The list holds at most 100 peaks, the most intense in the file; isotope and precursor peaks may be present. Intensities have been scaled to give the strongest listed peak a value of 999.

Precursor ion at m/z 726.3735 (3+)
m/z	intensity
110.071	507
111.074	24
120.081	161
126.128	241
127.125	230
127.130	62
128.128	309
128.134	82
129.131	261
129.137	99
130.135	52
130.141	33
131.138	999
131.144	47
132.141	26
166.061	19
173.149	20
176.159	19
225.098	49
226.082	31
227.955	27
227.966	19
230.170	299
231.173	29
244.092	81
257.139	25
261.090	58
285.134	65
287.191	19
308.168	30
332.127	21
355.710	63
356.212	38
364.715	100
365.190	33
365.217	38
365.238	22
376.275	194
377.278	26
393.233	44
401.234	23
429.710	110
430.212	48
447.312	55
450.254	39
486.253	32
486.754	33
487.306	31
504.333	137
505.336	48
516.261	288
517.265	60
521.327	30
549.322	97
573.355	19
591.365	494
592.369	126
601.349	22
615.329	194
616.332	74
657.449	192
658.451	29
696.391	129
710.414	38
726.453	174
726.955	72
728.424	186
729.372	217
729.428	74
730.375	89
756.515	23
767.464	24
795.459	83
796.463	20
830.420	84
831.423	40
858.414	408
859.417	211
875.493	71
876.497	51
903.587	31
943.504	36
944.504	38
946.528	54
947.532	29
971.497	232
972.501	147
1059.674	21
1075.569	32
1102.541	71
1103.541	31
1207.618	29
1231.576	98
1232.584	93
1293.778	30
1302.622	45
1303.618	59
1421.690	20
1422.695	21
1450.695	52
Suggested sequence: [TMT6plex]-GNDVNELMEAFHSQK[TMT6plex] (0.99)
Formula: C88[13C]8H151N23[15N]2O30S
Error: -0.1 ppm
Explained intensity: 83%
Cleavages seen: 14 of 14
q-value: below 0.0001
Precursor neutral mass: 2176.099 Da
Residues whose order the peaks leave open: none
Fragment assignments:
110.07: immonium H
111.07: immonium H isotope
120.08: immonium F
126.13: tag reporter
127.13: tag reporter
127.13: tag reporter
128.13: tag reporter
128.13: tag reporter
129.13: tag reporter
129.14: tag reporter
130.14: tag reporter
130.14: tag reporter
131.14: tag reporter
131.14: tag reporter
132.14: tag reporter isotope
225.10: internal HS
226.08: internal NE-H2O
230.17: tag ion
231.17: tag ion isotope
244.09: internal NE
257.14: internal FH-CO
261.09: internal ME
285.13: internal FH
287.19: b1
332.13: internal MEA
355.71: y4-H2O++
356.21: y4-H2O++ isotope
364.72: y4++
365.22: y4++ isotope
376.28: y1
377.28: y1 isotope
401.23: b2
487.31: y2-NH3
504.33: y2
505.34: y2 isotope
516.26: b3
517.27: b3 isotope
573.36: y3-H2O
591.37: y3
592.37: y3 isotope
615.33: b4
616.33: b4 isotope
710.41: y4-H2O
728.42: y4
729.37: b5
729.43: y4 isotope
730.38: b5 isotope
830.42: a6
831.42: a6 isotope
858.41: b6
859.42: b6 isotope
875.49: y5
876.50: y5 isotope
943.50: a7
944.50: a7 isotope
946.53: y6
947.53: y6 isotope
971.50: b7
972.50: b7 isotope
1075.57: y7
1102.54: b8
1103.54: b8 isotope
1231.58: b9
1232.58: b9 isotope
1302.62: b10
1303.62: b10 isotope

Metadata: The sample was taken from Drosophila melanogaster. Sample conditions: material: embryos; time: 18-24 h after egg laying; extract: anti-HA immunoprecipitation; mixed conditions: BRWD3-HA IP and Oregon-R control IP, 3 replicates each. The digesting enzyme was trypsin. Acquisition details: instrument Orbitrap Fusion, fragmentation HCD.